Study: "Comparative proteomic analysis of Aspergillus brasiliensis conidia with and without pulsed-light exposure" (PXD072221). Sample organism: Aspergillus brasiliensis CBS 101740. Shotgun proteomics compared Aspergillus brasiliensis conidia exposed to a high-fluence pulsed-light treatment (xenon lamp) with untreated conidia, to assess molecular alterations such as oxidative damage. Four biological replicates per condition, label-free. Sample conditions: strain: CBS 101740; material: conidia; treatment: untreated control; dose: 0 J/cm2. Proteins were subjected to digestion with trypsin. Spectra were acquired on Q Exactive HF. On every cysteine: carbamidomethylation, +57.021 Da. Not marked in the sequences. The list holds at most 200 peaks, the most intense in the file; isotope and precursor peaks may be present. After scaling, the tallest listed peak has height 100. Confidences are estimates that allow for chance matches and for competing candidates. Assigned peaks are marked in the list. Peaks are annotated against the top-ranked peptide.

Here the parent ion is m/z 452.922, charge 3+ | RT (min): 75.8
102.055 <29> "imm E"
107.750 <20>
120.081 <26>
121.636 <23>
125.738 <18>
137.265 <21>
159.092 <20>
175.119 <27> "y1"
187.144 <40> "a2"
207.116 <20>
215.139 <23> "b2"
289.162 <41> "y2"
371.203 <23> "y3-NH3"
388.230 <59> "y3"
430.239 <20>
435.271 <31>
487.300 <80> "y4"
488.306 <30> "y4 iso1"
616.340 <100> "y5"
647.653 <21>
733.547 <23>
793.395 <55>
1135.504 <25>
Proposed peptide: TLLDNALEVVNR (confidence 99%)
Molecular formula: C58H101N17O20
Cleavages seen: 6 of 11
From protein: Uncharacterized protein (ASPBRDRAFT_256920, A0A1L9V2R8)
Location: 334-345
Order taken from the database: T1-L2, L3-L7